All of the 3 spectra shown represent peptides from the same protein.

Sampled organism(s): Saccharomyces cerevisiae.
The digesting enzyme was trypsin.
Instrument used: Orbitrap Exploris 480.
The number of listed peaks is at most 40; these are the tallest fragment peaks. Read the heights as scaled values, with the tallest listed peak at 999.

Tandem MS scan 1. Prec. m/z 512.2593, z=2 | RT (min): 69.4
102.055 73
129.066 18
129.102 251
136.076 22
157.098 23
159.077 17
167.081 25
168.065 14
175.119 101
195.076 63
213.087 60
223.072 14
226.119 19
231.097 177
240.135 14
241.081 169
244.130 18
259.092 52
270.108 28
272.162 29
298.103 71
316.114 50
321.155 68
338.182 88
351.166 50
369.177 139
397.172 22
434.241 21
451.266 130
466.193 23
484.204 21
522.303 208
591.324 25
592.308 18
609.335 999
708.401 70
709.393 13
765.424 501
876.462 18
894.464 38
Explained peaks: 175.119 y1, 338.182 y2, 451.266 y3, 522.303 y4, 609.335 y5, 708.401 y6, 765.424 y7, 894.464 y8, 259.092 b2, 316.114 b3, 321.155 y2-NH3, 434.241 y3-NH3, 591.324 y5-H2O, 592.308 y5-NH3, 876.462 y8-H2O, 241.081 b2-H2O, 298.103 b3-H2O, 397.172 b4-H2O, 484.204 b5-H2O, 102.055 a1, 231.097 a2, 129.102 int(GV-CO), 157.098 int(GV), 159.077 int(SA), 226.119 int(GVS-H2O), 244.130 int(GVS), 272.162 int(SAL), 136.076 Imm-Y
Best candidate: EEGVSALYR (99%)

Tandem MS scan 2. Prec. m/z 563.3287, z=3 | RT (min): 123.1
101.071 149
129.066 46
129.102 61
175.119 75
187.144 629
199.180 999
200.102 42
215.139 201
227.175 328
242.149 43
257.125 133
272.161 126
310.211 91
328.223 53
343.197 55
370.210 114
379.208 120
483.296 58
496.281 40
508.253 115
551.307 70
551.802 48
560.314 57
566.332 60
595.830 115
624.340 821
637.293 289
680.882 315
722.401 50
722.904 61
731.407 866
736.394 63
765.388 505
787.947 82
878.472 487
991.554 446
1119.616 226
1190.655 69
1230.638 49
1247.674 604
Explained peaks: 175.119 y1, 379.208 y3, 508.253 y4, 637.293 y5, 765.388 y6, 878.472 y7, 991.554 y8, 496.281 y8(2+), 1119.616 y9, 560.314 y9(2+), 1190.655 y10, 595.830 y10(2+), 1247.674 y11, 624.340 y11(2+), 680.882 y12(2+), 731.407 y13(2+), 787.947 y14(2+), 227.175 b2, 328.223 b3, 551.307 y9-H2O(2+), 551.802 y9-NH3(2+), 1230.638 y11-NH3, 722.401 y13-H2O(2+), 310.211 b3-H2O, 199.180 a2, 129.066 int(GA), 187.144 int(IT-CO), 200.102 int(AQ), 215.139 int(IT), 242.149 int(QL), 257.125 int(GAQ), 272.161 int(TIG), 343.197 int(TIGA), 370.210 int(IGAQ), 101.071 Imm-Q, 722.904 y13-H2O(2+) iso1
Best candidate: IITIGAQLLKEEGFR (99%)

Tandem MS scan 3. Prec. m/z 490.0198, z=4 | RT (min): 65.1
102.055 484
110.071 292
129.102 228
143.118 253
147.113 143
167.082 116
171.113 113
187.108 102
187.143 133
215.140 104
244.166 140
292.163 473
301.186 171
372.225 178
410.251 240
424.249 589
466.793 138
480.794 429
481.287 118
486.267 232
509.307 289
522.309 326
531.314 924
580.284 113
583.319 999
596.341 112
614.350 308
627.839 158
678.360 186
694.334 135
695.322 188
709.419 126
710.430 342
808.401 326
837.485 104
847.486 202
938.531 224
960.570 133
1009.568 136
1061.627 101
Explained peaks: 147.113 y1, 244.166 y2, 301.186 y3, 372.225 y4, 486.267 y5, 583.319 y6, 292.163 y6(2+), 710.430 b6, 847.486 b7, 424.249 b7(2+), 960.570 b8, 480.794 b8(2+), 1061.627 b9, 531.314 b9(2+), 129.102 y1-H2O, 522.309 b9-H2O(2+), 614.350 b11-H2O(2+), 187.143 int(LT-CO), 215.140 int(LT), 102.055 Imm-E, 110.071 Imm-H
Best candidate: IRLQAQHLTPSEPNAGPK (99%)

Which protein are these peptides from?
Succinate/fumarate mitochondrial transporter (SFC1, P33303).

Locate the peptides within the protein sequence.
IRLQAQHLTPSEPNAGPK (137-154), EEGVSALYR (168-176), IITIGAQLLKEEGFR (259-273).

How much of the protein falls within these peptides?
42 of its 322 residues (13%).